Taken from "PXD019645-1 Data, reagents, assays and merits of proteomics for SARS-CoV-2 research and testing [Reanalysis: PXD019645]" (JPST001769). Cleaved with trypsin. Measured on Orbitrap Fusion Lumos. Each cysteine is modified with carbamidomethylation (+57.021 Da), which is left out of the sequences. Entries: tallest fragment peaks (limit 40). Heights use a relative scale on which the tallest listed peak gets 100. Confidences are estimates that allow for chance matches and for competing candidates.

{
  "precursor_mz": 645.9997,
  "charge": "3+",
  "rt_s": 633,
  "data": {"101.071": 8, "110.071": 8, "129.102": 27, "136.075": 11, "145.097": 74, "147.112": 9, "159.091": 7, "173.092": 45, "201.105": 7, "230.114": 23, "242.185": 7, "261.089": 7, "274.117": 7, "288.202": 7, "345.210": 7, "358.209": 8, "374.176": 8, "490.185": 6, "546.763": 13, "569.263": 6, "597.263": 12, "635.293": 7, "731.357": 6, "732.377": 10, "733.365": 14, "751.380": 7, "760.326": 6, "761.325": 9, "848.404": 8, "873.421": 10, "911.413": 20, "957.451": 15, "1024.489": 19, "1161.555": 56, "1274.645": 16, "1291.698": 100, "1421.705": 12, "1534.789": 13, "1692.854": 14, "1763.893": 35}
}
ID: TAAGTLFIHLCSESTTVK [very strong]
Theoretical neutral mass: 1934.9772 Da; Error: +0.1 ppm; Share of listed intensity explained: 58%; Cleavages seen: 10 of 17; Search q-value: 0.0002; Observed mass: 1934.977 Da
Peaks accounted for: 147.112 (y1) | 751.380 (y7) | 911.413 (y8) | 1024.489 (y9) | 1161.555 (y10) | 1274.645 (y11) | 1421.705 (y12) | 1534.789 (y13) | 1692.854 (y15) | 1763.893 (y16) | 173.092 (b2) | 129.102 (y1-H2O) | 733.365 (y7-H2O) | 145.097 (a2) | 230.114 (internal AGT) | 110.071 (immonium H)